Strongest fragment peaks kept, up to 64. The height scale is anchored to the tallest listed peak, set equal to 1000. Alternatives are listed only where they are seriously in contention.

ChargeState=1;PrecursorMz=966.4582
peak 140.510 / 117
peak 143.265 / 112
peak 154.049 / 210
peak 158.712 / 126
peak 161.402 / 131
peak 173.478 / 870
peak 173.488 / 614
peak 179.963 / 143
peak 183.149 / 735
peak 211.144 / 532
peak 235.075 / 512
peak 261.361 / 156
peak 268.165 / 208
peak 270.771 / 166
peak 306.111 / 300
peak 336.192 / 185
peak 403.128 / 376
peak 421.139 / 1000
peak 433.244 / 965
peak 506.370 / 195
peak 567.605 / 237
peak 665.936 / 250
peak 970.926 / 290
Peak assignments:
336.192,y3 +LGF
433.244,y4 +P
235.075,b2 +SM(ox)
306.111,b3 +A
421.139,b4 +D
403.128,b4-18
268.165,internal-PLG
Candidate: SM(ox)ADIPLGF - 99%
Mods: oxidation on M2; Mass error: -2.0 ppm; Explained intensity: 42%; Bonds covered: 5 of 8; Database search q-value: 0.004; Species: Homo sapiens; Observed mass: 965.451 Da; Order not shown by the fragments: S1-M2, L7-F9

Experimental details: The biological material was derived from Homo sapiens. Enzyme: none (no digestion step). Instrument = Orbitrap Fusion.